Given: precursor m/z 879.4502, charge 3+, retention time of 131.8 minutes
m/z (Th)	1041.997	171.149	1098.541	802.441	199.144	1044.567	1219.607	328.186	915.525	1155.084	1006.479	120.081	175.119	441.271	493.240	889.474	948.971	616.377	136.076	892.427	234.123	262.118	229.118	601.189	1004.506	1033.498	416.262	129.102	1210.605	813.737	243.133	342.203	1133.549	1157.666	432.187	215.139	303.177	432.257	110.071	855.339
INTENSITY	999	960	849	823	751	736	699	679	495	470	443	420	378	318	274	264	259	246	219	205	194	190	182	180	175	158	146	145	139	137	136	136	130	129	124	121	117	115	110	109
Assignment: VVELLADIVQNSSLEDSQIEKER and a sodium ion in place of a proton (+21.982 Da), position not fixed by the fragments
Posterior probability: 0.90
Protein's organism: Mus musculus | Neutral mass: 2635.329 Da
Marked peaks: 171.15 [a2], 175.12 [y1], 199.14 [b2], 215.14 [internal EL-CO], 229.12 [internal VE], 243.13 [internal EL], 328.19 [b3], 342.20 [internal VEL], 432.26 [y3], 441.27 [b4], 802.44 [y6], 889.47 [y7], 892.43 [y15++], 948.97 [y16++], 1004.51 [y8], 1006.48 [y17++], 1042.00 [y18++], 1098.54 [y19++], 1155.08 [y20++], 1210.61 [y21-H2O++], 1219.61 [y21++]

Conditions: Sample organism: Mus musculus. Experimental condition: genotype: wild type; material: lung; extract: integral membrane fraction (carbonate-extracted); time: adult. Enzyme used for proteolysis: trypsin.